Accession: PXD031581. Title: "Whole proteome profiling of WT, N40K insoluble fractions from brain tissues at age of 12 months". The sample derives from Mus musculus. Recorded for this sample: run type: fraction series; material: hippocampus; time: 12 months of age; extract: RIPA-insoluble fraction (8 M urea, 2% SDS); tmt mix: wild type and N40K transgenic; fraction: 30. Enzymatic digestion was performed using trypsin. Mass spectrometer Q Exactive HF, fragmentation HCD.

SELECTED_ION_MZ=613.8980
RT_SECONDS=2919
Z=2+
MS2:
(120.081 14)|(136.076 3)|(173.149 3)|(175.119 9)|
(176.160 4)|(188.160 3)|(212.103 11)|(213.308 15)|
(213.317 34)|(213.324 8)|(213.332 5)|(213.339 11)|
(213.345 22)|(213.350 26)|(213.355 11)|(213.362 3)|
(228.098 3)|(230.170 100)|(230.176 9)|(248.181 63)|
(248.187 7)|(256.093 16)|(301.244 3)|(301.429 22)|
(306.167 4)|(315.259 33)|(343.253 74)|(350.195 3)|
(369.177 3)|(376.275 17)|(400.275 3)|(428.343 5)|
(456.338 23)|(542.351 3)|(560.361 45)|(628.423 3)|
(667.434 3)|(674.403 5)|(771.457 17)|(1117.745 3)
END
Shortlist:
- [TMT6plex]-LIPNPSK[TMT6plex] (confidence 99%)
Modifications: a TMT 6/10/11-plex tag on the N-terminus and a TMT 6/10/11-plex tag on K7 | Elemental formula: C51[13C]8H101N11[15N]2O14 | Calculated monoisotopic mass: 1225.7800 Da | Mass error: +1.2 ppm | Share of listed intensity explained: 50% | Backbone bonds with an ion: 5 of 6 | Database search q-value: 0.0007 | Protein: Ribonuclease P protein subunit p38 (Rpp38, Q80UU2) | Precursor neutral mass: 1225.781 Da
Assigned peaks: cleaved tag = 230.170; b1 = 343.253; y3 = 560.361; a1 = 315.259; b2 = 456.338; y5 = 771.457; y1 = 376.275; y4 = 674.403; a2 = 428.343; y3-H2O = 542.351; b4 = 667.434